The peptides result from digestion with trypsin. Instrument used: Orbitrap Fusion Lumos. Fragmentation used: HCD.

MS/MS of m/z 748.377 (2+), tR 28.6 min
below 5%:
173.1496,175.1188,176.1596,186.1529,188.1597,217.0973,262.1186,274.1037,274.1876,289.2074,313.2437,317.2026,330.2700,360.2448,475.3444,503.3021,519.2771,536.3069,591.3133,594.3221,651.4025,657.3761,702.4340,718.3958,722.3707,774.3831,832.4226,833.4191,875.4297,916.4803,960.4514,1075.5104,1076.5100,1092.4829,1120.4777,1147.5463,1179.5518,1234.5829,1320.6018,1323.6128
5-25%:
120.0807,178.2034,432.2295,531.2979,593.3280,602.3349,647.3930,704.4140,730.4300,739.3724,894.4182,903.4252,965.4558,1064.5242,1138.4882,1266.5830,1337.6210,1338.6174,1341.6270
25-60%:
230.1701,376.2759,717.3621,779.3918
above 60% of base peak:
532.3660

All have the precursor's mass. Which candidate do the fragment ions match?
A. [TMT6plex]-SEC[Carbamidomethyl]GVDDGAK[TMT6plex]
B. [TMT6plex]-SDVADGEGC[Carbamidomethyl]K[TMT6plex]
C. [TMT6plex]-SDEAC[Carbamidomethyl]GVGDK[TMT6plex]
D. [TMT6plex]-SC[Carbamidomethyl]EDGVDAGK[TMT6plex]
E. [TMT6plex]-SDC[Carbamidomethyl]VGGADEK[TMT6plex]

It's B: [TMT6plex]-SDVADGEGC[Carbamidomethyl]K[TMT6plex]. The b and y ions that match come to 4 for A, 18 for B, 8 for C, 4 for D and 6 for E.

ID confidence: high, 99%
Assigned peaks:
230.1701 → intact tag
289.2074 → a1
317.2026 → b1
376.2759 → y1
432.2295 → b2
503.3021 → a3
519.2771 → y2-NH3
531.2979 → b3
536.3069 → y2
593.3280 → y3
602.3349 → b4
717.3621 → b5
722.3707 → y4
739.3724 → p-H2O++
774.3831 → b6
779.3918 → y5
875.4297 → a7
894.4182 → y6
903.4252 → b7
960.4514 → b8
965.4558 → y7
1064.5242 → y8
1092.4829 → a9
1120.4777 → b9
1179.5518 → y9